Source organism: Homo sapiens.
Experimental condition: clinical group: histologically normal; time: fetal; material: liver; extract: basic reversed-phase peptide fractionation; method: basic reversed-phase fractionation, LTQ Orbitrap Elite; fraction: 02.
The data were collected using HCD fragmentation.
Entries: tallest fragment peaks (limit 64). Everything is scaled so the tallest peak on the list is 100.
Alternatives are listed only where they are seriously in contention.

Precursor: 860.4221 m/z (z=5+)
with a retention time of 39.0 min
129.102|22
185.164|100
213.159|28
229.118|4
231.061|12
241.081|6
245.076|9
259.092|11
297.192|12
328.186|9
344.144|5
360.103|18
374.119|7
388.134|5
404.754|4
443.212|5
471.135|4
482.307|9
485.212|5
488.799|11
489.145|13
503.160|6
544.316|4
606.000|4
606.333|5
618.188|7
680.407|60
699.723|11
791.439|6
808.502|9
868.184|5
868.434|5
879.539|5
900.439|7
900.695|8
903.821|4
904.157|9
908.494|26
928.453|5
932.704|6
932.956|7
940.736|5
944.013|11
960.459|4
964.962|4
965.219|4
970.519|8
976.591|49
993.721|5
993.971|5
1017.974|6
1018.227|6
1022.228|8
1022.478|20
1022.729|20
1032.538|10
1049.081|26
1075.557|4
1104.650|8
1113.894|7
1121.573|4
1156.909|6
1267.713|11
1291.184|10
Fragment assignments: y4 482.31, y6 +PT 680.41, y7 +K 808.50, y7²⁺ 404.75, y8 +A 879.54, y9 +P 976.59, y9²⁺ 488.80, y10 +Q 1104.65, y11 +Y 1267.71, y14²⁺ +SQV 791.44, y16²⁺ +PH 908.49, y16³⁺ 606.00, y17²⁺ +A 944.01, y19²⁺ +PI 1049.08, y19³⁺ 699.72, y23²⁺ 1291.18, y24³⁺ +K 903.82, y26³⁺ +AE 970.52, y28³⁺ +GE 1032.54, y29³⁺ +E 1075.56, y30³⁺ +D 1113.89, y31³⁺ +E 1156.91, b2 +VI 213.16, b3 +D 328.19, b4 +D 443.21, y10-NH3²⁺ 544.32, a2 185.16, int(ID) 229.12, int(DD) 231.06, int(EE-H2O) 241.08, int(DE) 245.08, int(EE) 259.09, int(PAK) 297.19, int(IDD) 344.14, int(DDE) 360.10, int(DEE) 374.12, int(EEE) 388.13, int(PSYH) 485.21, int(DDEE) 489.15, int(DEEE) 503.16, y16³⁺ isotope 606.33, y24³⁺ isotope 904.16
What it could be:
* VIDDEEEEDEGEAEKPSYHPIAPHSQVYQPAKPTPLPR | 0.99
Formula: C189H285N49O66
Calculated monoisotopic mass: 4297.0451 Da
Precursor mass error: +6.7 ppm
Backbone bonds with an ion: 21 of 37
Protein's organism: Homo sapiens
Neutral mass: 4297.074 Da
Order not fixed by the main ion series: V1-I2, G11-E12, A13-E14, P16-H19, P20-I21, P23-H24, S25-V27, P33-T34, P35-R38